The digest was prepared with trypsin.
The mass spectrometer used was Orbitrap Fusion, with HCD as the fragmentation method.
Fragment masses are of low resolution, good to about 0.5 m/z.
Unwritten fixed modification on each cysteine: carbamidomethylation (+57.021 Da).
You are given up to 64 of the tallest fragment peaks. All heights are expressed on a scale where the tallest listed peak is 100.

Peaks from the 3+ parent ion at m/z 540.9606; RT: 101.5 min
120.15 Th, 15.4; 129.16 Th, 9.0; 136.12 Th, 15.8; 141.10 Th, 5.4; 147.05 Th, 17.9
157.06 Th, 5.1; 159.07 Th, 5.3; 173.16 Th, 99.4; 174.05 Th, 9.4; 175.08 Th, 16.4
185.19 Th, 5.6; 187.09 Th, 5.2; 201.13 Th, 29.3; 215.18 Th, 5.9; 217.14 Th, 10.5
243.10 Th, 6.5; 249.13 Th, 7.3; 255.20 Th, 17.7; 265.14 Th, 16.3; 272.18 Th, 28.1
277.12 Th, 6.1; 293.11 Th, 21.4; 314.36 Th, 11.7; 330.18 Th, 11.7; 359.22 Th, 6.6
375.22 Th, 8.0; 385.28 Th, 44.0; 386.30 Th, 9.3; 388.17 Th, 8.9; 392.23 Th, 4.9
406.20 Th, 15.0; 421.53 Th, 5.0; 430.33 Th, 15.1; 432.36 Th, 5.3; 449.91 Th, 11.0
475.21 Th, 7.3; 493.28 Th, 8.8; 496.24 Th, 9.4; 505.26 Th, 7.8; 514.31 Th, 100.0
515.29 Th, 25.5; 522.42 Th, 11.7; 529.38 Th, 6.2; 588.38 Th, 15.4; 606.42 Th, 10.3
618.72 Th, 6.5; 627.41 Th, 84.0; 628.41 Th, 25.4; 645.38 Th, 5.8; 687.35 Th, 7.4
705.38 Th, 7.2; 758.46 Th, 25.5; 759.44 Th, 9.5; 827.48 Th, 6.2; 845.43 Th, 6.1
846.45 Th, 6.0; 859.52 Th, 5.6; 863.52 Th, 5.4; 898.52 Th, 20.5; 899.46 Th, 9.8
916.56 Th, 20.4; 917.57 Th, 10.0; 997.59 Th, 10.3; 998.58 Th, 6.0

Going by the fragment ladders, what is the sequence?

Neutral mass 1619.860 Da (precursor m/z 540.9606, 3+).

The y ions, taken from the C-terminus, build up from water plus a proton (19.018):
y1 175.08: +156.06 = R
y2 272.18: +97.10 = P
y3 385.28: +113.10 = L/I
y4 514.31: +129.03 = E
y5 627.41: +113.10 = L/I
y6 758.46: +131.05 = M
y7 859.52: +101.06 = T
y8 916.56: +57.04 = G
The whole peptide (MH+) lies 704.31 above the last y ion, matching a gap of unknown composition

In the b series, reading runs from the N-terminus and begins at a proton (1.007):
b2 201.13: +200.12 = a gap (could be A + E, or L/I + S, or T + V, in either order)
b3 330.18: +129.05 = E
b4 493.28: +163.10 = Y
b5 606.42: +113.14 = L/I
b6 705.38: +98.96 = V
b8 863.52: +158.14 = a gap (could be A + S, or G + T, in either order)

Sequence with mass gaps: <gap 200.12>EYLVGTMLELPR. Read L as L or I.

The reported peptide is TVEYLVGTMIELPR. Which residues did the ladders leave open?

200.12 = TV (calculated 200.116)
Whole peptide: calculated 1619.859 Da, measured 1619.860.

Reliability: 99%
Fragment matches:
  136.12 imm. Y
  173.16 a2
  175.08 y1
  201.13 b2
  255.20 y2-NH3
  272.18 y2
  314.36 y5 2+
  330.18 b3
  385.28 y3
  386.30 y3 iso1
  430.33 y7 2+
  432.36 b8 2+
  449.91 y8-H2O 2+
  475.21 b4-H2O
  493.28 b4
  496.24 y4-H2O
  514.31 y4
  515.29 y4 iso1
  588.38 b5-H2O
  606.42 b5
  627.41 y5
  628.41 y5 iso1
  687.35 b6-H2O
  705.38 b6
  758.46 y6
  759.44 y6 iso1
  845.43 b8-H2O
  859.52 y7
  863.52 b8
  898.52 y8-H2O
  899.46 y8-H2O iso1
  916.56 y8
  917.57 y8 iso1
  997.59 y9-H2O